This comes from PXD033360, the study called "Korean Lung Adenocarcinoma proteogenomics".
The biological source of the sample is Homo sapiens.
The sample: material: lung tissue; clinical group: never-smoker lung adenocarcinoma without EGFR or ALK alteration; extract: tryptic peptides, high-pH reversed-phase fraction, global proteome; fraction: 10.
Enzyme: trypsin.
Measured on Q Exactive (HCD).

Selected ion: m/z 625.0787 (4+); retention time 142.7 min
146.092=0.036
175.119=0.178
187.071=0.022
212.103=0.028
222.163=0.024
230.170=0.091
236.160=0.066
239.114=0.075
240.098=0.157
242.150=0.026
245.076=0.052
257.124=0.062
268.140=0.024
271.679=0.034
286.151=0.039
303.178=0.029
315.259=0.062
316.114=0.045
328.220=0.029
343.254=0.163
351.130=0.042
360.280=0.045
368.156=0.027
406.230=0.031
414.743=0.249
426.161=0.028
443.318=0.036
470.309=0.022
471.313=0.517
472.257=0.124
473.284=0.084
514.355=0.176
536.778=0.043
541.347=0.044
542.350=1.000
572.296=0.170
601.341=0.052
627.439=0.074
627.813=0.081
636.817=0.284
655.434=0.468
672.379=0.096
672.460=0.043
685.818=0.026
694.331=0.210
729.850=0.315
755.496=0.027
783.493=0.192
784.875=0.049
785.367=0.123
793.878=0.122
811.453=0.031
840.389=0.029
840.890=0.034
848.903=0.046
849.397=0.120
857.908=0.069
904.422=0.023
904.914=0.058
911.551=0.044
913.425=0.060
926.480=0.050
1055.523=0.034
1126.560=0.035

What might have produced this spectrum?
[+229.1629]-IQALQQQADEAEDRAQGLQR
Probability: 99%

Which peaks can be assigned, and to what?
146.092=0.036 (?)
175.119=0.178 (y1)
187.071=0.022 (internal AD)
212.103=0.028 (?)
222.163=0.024 (?)
230.170=0.091 (whole tag)
236.160=0.066 (?)
239.114=0.075 (?)
240.098=0.157 (?)
242.150=0.026 (internal LQ)
245.076=0.052 (internal DE)
257.124=0.062 (internal QQ)
268.140=0.024 (?)
271.679=0.034 (?)
286.151=0.039 (y2-NH3)
303.178=0.029 (y2)
315.259=0.062 (a1)
316.114=0.045 (internal ADE)
328.220=0.029 (?)
343.254=0.163 (b1)
351.130=0.042 (?)
360.280=0.045 (?)
368.156=0.027 (?)
406.230=0.031 (y7-NH3++)
414.743=0.249 (y7++)
426.161=0.028 (?)
443.318=0.036 (a2)
470.309=0.022 (?)
471.313=0.517 (b2)
472.257=0.124 (y8++)
473.284=0.084 (y4)
514.355=0.176 (a3)
536.778=0.043 (y9++)
541.347=0.044 (?)
542.350=1.000 (b3)
572.296=0.170 (y10++)
601.341=0.052 (y5)
627.439=0.074 (a4)
627.813=0.081 (y11-H2O++)
636.817=0.284 (y11++)
655.434=0.468 (b4)
672.379=0.096 (y6)
672.460=0.043 (?)
685.818=0.026 (y12-NH3++)
694.331=0.210 (y12++)
729.850=0.315 (y13++)
755.496=0.027 (a5)
783.493=0.192 (b5)
784.875=0.049 (y14-H2O++)
785.367=0.123 (y14-NH3++)
793.878=0.122 (y14++)
811.453=0.031 (y7-NH3)
840.389=0.029 (?)
840.890=0.034 (?)
848.903=0.046 (y15-H2O++)
849.397=0.120 (y15-NH3++)
857.908=0.069 (y15++)
904.422=0.023 (?)
904.914=0.058 (?)
911.551=0.044 (b6)
913.425=0.060 (y16-NH3++)
926.480=0.050 (y8-NH3)
1055.523=0.034 (y9-NH3)
1126.560=0.035 (y10-NH3)

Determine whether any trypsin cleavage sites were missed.
No cut occurred after R14, so the count is 1.

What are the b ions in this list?
b1, b2, b3, b4, b5 and b6.